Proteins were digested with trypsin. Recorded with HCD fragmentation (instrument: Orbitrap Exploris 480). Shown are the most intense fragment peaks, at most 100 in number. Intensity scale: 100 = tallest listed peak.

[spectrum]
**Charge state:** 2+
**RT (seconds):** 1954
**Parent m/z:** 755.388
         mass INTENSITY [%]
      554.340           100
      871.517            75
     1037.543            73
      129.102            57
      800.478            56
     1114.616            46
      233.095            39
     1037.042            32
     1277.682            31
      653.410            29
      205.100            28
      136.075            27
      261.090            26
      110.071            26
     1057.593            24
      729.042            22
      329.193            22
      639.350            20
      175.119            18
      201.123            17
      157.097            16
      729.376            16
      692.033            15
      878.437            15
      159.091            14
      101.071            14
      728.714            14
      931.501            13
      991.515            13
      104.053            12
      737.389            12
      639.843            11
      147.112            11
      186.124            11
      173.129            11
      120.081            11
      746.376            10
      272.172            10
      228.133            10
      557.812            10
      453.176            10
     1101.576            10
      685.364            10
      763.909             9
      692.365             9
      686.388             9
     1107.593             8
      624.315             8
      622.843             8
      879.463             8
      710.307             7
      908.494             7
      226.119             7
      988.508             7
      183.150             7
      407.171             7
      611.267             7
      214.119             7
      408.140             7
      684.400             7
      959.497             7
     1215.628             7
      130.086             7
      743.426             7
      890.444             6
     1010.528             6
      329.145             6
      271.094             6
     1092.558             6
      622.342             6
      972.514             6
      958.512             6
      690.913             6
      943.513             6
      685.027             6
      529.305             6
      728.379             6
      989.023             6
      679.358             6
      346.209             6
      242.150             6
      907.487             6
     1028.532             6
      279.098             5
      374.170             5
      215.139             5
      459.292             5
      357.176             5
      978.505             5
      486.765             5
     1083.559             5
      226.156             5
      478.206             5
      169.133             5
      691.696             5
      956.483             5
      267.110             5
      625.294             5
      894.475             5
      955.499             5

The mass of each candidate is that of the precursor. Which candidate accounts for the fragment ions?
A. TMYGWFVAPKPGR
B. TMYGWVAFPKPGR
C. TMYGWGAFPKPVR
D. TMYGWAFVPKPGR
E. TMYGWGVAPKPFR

Best fit: D

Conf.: 0.99
Peak labels: 104.053 Imm-M; 120.081 Imm-F; 136.075 Imm-Y; 159.091 Imm-W; 175.119 y1; 205.100 a2; 226.156 int(PK); 233.095 b2; 329.193 y3; 407.171 int(YGW); 453.176 b4; 478.206 int(YGWA); 529.305 y9 2+; 554.340 y5; 557.812 y10 2+; 639.350 y11 2+; 653.410 y6; 746.376 parent-H2O 2+; 800.478 y7; 871.517 y8; 1057.593 y9; 1114.616 y10; 1277.682 y11